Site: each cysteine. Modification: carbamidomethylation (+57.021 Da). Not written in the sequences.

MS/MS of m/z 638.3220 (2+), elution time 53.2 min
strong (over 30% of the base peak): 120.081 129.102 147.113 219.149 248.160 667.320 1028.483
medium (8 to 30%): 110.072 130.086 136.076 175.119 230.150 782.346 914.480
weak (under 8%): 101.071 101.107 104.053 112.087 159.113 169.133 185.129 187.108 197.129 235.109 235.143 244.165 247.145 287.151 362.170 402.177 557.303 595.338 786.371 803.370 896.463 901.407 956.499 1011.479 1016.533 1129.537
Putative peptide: FVDFRFTDTK
How sure: 90%
Elemental formula: C60H86N14O17; Monoisotopic mass: 1274.6295 Da; Precursor error: -0.1 ppm; Cleavages seen: 4 of 9; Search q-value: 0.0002; Measured neutral mass: 1274.629 Da; Residues the ladder does not order: F1-V2, F4-D8
Explained peaks: 101.107 = imm(K); 112.087 = imm(R-NH3); 120.081 = imm(F); 129.102 = y1-H2O; 130.086 = y1-NH3; 147.113 = y1; 219.149 = a2; 230.150 = y2-H2O; 247.145 = b2; 248.160 = y2; 362.170 = b3; 896.463 = y7-H2O; 914.480 = y7; 1011.479 = y8-H2O; 1028.483 = b8; 1129.537 = b9

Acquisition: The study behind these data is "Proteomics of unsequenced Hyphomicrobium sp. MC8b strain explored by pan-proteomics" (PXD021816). The sample originates from Hyphomicrobium sp. MC8b. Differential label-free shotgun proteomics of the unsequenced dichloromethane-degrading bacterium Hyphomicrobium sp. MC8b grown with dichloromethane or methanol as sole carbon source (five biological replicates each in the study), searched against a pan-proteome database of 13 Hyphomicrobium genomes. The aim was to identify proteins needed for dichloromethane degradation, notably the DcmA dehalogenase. Peptides were generated by digestion with trypsin. Measurements were performed with Q Exactive HF as the instrument.